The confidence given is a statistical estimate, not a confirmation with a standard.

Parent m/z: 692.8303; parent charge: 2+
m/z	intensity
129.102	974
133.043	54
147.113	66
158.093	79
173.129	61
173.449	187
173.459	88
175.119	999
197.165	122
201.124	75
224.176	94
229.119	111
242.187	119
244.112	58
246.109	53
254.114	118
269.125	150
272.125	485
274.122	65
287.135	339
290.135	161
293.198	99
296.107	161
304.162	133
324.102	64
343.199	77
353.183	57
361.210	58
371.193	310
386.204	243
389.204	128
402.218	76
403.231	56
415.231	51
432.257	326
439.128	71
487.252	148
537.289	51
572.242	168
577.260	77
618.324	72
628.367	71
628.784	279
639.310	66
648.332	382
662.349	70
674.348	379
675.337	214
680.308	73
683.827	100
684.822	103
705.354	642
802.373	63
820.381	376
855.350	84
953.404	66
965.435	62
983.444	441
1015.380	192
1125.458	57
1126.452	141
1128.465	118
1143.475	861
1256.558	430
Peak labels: 147.113 is y(1); 432.257 is y(3); 618.324 is y(5); 705.354 is y(6); 353.183 is y(6)++; 820.381 is y(7); 983.444 is y(8); 1143.475 is y(9); 572.242 is y(9)++; 1256.558 is y(10); 628.784 is y(10)++; 242.187 is b(2); 402.218 is b(3); 680.308 is b(5); 953.404 is b(8); 129.102 is y(1)-H2O; 415.231 is y(3)-NH3; 802.373 is y(7)-H2O; 965.435 is y(8)-H2O; 1125.458 is y(9)-H2O; 1126.452 is y(9)-NH3; 224.176 is b(2)-H2O; 683.827 is precursor-H2O++; 439.128 is internal-C[+57.0215]YD; 133.043 is imm C(cam)
Likeliest peptide: KLC[+57.0215]YDSADREK (99%)
Modified residues: carbamidomethylation on C3; Formula: C57H93N17O21S; Calculated monoisotopic mass: 1383.6453 Da; Cleavages seen: 8 of 10; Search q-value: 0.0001; Protein match: Uncharacterized protein (HMPREF0397_1984, D5RFJ9); Precursor neutral mass: 1383.646 Da; Order not shown by the fragments: A7-D8, R9-E10

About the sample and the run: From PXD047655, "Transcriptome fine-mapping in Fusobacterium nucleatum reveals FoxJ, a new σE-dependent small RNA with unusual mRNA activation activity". The sample analysed here came from Fusobacterium nucleatum subsp. nucleatum ATCC 23726. The sample: strain: ATCC 23726; material: cells; genome: NZ_CP028109.1. Peptides were generated by digestion with trypsin. Fragmentation was carried out by HCD, with Orbitrap Fusion as the instrument.